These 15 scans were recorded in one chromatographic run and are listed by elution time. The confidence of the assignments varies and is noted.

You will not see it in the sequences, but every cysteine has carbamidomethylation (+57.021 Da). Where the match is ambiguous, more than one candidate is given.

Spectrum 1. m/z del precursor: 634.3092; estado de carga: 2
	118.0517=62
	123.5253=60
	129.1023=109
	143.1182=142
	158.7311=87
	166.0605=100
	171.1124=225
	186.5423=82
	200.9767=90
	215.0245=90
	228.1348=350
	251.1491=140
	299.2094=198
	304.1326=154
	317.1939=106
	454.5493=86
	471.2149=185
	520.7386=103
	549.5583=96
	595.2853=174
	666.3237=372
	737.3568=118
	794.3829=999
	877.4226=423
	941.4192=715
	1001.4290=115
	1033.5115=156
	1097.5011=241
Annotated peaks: 317.19: y3; 595.29: y5; 666.32: y6; 737.36: y7; 794.38: y8; 941.42: y9; 471.21: y9^2+; 520.74: y10^2+; 1097.50: y11; 171.11: b2; 228.13: b3; 877.42: y9-64; 1033.51: y11-64; 143.12: a2; 304.13: internal-GVM(ox)
Plausible peptides:
- AVGVM(ox)GAAYDAAR, confident
Modified residues: oxidation on M5
Theoretical neutral mass: 1266.6027 Da
Mass error: +0.9 ppm

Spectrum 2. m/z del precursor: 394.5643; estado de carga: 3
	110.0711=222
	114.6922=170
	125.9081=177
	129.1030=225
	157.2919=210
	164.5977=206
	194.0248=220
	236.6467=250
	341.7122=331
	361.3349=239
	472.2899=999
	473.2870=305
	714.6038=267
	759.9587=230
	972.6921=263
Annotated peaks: 472.29: y4; 236.65: y4^2+; 341.71: y6^2+; 110.07: immonium H
Plausible peptides:
- HYAKPIPISR, possible

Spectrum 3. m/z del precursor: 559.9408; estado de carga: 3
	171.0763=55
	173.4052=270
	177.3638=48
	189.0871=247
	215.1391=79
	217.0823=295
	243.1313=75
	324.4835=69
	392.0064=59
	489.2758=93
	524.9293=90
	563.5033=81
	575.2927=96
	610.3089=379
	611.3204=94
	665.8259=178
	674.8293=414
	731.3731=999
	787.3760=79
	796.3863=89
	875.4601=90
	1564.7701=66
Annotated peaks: 489.28: y4; 875.46: y7; 610.31: y10^2+; 674.83: y11^2+; 731.37: y12^2+; 217.08: b2; 665.83: y11-18^2+; 787.38: y13-17^2+; 189.09: a2
Plausible peptides:
- SELEASWKEEGKER, probable
Modified residues: none
Theoretical neutral mass: 1676.8006 Da
Mass error: -0.0 ppm

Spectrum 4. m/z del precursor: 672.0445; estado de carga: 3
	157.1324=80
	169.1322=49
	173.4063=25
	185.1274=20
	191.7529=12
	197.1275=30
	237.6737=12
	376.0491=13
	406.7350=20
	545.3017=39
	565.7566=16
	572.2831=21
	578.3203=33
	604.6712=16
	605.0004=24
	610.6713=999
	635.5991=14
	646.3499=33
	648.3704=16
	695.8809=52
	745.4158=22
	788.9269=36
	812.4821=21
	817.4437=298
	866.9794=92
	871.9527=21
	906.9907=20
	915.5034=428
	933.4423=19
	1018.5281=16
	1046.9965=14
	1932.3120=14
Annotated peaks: 812.48: y8; 406.74: y8^2+; 646.35: y12^2+; 695.88: y13^2+; 745.42: y14^2+; 788.93: y15^2+; 817.44: y16^2+; 866.98: y17^2+; 578.32: y17^3+; 915.50: y18^2+; 610.67: y18^3+; 648.37: y19^3+; 185.13: b2; 906.99: y18-17^2+; 157.13: a2; 169.13: internal-PV-28; 197.13: internal-PV
Plausible peptides:
- AIPVGSVVHNVELRPGQGGK, probable
Modified residues: none
Theoretical neutral mass: 2013.1120 Da
Mass error: -0.1 ppm

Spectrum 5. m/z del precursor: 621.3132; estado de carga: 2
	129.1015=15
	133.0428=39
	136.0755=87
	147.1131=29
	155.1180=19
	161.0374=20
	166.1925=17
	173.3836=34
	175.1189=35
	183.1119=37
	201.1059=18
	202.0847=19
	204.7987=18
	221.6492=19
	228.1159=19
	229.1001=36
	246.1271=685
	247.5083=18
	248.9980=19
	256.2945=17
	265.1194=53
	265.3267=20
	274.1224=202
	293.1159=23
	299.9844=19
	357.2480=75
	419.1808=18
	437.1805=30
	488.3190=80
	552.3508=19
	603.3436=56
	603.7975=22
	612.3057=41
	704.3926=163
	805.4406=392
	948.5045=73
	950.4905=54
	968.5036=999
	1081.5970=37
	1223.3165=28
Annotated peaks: 175.12: y1; 488.32: y4; 603.34: y5; 704.39: y6; 805.44: y7; 968.50: y8; 1081.60: y9; 274.12: b2; 437.18: b3; 950.49: y8-18; 133.04: a1; 246.13: a2; 612.31: precursor-18^2+; 265.12: internal-YT; 136.08: immonium Y
Plausible peptides:
- CIYTTDTVLR, confident
Modified residues: only the fixed ones
Theoretical neutral mass: 1240.6122 Da
Mass error: -0.3 ppm

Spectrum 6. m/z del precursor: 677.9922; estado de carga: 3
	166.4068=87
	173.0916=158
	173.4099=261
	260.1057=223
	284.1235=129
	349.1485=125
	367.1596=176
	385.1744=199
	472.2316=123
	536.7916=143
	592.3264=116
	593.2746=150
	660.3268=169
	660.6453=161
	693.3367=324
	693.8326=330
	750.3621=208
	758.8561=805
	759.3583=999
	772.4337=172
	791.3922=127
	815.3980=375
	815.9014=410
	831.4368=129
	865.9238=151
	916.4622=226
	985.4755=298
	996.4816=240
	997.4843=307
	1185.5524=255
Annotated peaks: 791.39: y6; 985.48: y8; 1185.55: y10; 593.27: y10^2+; 693.34: y12^2+; 758.86: y13^2+; 815.40: y14^2+; 865.92: y15^2+; 284.12: b3-18; 385.17: b4-18; 173.09: a2; 693.83: y12^2+ isotope; 759.36: y13^2+ isotope; 815.90: y14^2+ isotope
Plausible peptides:
- EATTIMTVAEGHAEWVMR, probable
Modified residues: none
Theoretical neutral mass: 2030.9554 Da
Mass error: -0.3 ppm

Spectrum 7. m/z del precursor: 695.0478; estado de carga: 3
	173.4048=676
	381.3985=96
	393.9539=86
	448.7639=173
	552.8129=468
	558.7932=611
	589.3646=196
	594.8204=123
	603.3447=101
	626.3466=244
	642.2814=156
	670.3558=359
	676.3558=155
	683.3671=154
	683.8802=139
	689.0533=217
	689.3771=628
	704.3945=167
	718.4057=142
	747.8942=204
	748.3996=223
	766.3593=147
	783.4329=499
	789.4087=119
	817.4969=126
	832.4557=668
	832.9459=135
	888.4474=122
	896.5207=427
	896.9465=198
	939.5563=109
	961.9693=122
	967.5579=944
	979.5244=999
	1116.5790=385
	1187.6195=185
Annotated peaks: 589.36: y5; 718.41: y6; 832.46: y7; 979.52: y8; 1116.58: y9; 558.79: y9^2+; 1187.62: y10; 670.36: b6; 783.43: b7; 896.52: b8; 448.76: b8^2+; 967.56: b9; 552.81: b10^2+; 626.35: b11^2+; 683.37: b12^2+; 747.89: b13^2+; 789.41: b14-18^2+; 689.38: precursor-17^3+; 748.40: b13^2+ isotope
Plausible peptides:
- RLSPSELIAHFNETISLR, probable
Modified residues: none
Theoretical neutral mass: 2082.1222 Da
Mass error: -0.3 ppm

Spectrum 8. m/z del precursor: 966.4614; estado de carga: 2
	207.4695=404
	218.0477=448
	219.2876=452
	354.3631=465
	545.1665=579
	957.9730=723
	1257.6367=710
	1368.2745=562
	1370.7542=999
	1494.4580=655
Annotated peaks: 1257.64: y11; 1370.75: y12; 545.17: b5-17
Plausible peptides:
- QM(ox)GNDILEEELAGPRPF, possible

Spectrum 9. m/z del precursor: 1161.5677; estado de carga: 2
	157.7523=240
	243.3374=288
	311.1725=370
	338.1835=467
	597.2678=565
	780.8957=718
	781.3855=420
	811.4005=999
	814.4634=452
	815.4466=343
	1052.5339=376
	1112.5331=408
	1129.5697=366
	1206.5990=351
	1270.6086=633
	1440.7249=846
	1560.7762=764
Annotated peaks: 338.18: y2; 597.27: y5; 811.40: y7; 1440.72: y14; 311.17: b3; 1052.53: b10; 1270.61: b12; 1129.57: precursor-64^2+
Plausible peptides:
- VPNLDDDLGLAM(ox)AGITIGSDYR, probable
Modified residues: oxidation on M12
Theoretical neutral mass: 2321.1209 Da
Mass error: -0.0 ppm

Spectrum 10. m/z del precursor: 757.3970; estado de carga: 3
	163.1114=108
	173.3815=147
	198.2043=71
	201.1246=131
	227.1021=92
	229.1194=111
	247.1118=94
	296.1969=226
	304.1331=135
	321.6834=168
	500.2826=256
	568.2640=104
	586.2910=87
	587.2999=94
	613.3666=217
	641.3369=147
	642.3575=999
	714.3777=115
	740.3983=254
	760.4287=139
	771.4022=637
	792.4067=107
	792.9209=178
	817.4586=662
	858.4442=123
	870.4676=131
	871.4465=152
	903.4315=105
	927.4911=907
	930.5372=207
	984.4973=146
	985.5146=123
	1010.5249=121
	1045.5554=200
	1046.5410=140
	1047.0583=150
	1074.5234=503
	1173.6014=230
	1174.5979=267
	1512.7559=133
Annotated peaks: 642.36: y5; 321.68: y5^2+; 771.40: y6; 870.47: y7; 927.49: y8; 1074.52: y9; 1173.60: y10; 587.30: y10^2+; 1512.76: y13; 792.41: y14^2+; 201.12: b2; 984.50: b9; 1010.52: y9-64; 296.20: b3-18; 740.40: b7-18; 227.10: internal-PE; 229.12: internal-VE; 247.11: internal-VM(ox); 304.13: internal-VM(ox)G; 586.29: internal-PEIVM(ox); 1174.60: y10 isotope
Plausible peptides:
- VTILEMAPEIVM(ox)GVEPEIQR, confident
Modified residues: oxidation on M12
Theoretical neutral mass: 2269.1698 Da
Mass error: -0.3 ppm

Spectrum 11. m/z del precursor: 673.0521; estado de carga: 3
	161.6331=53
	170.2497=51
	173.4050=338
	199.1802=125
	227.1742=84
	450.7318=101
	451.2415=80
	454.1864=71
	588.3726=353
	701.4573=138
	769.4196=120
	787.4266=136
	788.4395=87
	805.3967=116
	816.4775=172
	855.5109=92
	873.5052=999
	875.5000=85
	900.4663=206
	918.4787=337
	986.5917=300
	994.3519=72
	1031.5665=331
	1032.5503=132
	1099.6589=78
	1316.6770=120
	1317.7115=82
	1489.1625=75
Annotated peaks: 588.37: y6; 701.46: y7; 816.48: y8; 873.51: y9; 986.59: y10; 1099.66: y11; 227.17: b2; 787.43: b8; 918.48: b9; 1031.57: b10; 1316.68: b13; 769.42: b8-18; 900.47: b9-18; 199.18: a2
Plausible peptides:
- ILAGPYATMLLGDLGATVIK, probable
Modified residues: none
Theoretical neutral mass: 2016.1329 Da
Mass error: +0.8 ppm

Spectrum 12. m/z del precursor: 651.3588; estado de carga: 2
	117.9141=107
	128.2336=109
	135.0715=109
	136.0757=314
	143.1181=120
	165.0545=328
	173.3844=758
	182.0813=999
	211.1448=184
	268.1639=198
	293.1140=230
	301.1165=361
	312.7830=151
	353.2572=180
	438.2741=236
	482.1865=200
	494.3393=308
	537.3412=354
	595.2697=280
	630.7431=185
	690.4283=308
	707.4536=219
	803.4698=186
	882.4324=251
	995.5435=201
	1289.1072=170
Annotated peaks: 182.08: y1; 482.19: y4; 595.27: y5; 268.16: b3; 494.34: b5; 707.45: b7; 293.11: y2-18; 690.43: b7-17; 143.12: a2; 211.14: internal-LP; 301.12: internal-NGE; 438.27: internal-PLLN; 537.34: internal-PLLNV; 136.08: immonium Y
Plausible peptides:
- GLPLLNVINGEY, probable
Modified residues: none
Theoretical neutral mass: 1300.7027 Da
Mass error: +0.3 ppm

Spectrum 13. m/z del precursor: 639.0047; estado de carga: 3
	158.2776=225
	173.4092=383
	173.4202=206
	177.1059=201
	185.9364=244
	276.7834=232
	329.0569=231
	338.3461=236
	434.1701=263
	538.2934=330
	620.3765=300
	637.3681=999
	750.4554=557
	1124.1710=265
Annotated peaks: 538.29: y4; 637.37: y5; 750.46: y6; 434.17: b4
Plausible peptides:
- SSQMIFGIAETIVYLSR, probable
Modified residues: none
Theoretical neutral mass: 1913.9921 Da
Mass error: +0.1 ppm

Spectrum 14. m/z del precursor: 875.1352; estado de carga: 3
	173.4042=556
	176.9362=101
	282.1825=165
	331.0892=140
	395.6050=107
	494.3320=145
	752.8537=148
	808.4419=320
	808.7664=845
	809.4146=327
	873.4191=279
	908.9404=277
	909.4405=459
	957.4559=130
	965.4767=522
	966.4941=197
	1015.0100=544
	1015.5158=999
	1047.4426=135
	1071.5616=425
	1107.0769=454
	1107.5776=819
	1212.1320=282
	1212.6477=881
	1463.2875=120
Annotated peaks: 873.42: y15^2+; 908.94: y16^2+; 965.48: y17^2+; 1015.01: y18^2+; 1071.56: y19^2+; 1107.08: y20^2+; 1212.13: y22^2+; 282.18: internal-PLA; 494.33: internal-PLAIV; 909.44: y16^2+ isotope; 1015.52: y18^2+ isotope; 1107.58: y20^2+ isotope
Plausible peptides:
- VTPLAIVLAELMQNALEHGYGVER, probable
Modified residues: none
Theoretical neutral mass: 2622.3840 Da
Mass error: -0.1 ppm

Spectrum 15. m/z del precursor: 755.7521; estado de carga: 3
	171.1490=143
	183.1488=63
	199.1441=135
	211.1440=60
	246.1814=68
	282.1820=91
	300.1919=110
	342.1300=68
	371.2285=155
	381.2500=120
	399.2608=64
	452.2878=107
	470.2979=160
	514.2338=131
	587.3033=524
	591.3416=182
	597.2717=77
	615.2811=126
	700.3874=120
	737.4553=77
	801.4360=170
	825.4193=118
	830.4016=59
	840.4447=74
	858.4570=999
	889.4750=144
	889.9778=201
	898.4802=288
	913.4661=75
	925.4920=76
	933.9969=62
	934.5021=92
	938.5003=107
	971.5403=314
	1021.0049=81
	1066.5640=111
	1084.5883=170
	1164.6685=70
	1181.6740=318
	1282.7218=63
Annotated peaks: 246.18: y2; 587.30: y5; 700.39: y6; 801.44: y7; 858.46: y8; 971.54: y9; 1181.67: y11; 591.34: y11^2+; 1282.72: y12; 898.48: y17^2+; 934.00: y18^2+; 199.14: b2; 300.19: b3; 399.26: b4; 470.30: b5; 737.46: b8; 840.44: y8-18; 889.48: y17-18^2+; 925.49: y18-17^2+; 282.18: b3-18; 381.25: b4-18; 452.29: b5-18; 1066.56: b11-18; 171.15: a2; 183.15: internal-PL-28; 211.14: internal-PL; 342.13: internal-PED; 371.23: internal-VTVA; 514.23: internal-PGIMD; 615.28: internal-PGIMDT; 889.98: y17-18^2+ isotope; 934.50: y18^2+ isotope
Plausible peptides:
- VVTVAPGIMDTPLLGTLPEDVK, confident
Modified residues: none
Theoretical neutral mass: 2264.2338 Da
Mass error: +0.3 ppm

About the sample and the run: Organism(s): Ferrimicrobium acidiphilum DSM 19497. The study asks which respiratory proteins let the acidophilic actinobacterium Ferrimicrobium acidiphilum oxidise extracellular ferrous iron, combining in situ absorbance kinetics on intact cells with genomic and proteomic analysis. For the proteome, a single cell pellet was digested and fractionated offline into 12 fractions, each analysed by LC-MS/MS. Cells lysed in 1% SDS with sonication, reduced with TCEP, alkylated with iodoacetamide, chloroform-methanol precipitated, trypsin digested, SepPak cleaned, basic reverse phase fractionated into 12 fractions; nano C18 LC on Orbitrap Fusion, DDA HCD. Sample details: strain: DSM 19497; material: cells. Proteins were cut into peptides with trypsin. These are HCD spectra acquired on Orbitrap Fusion.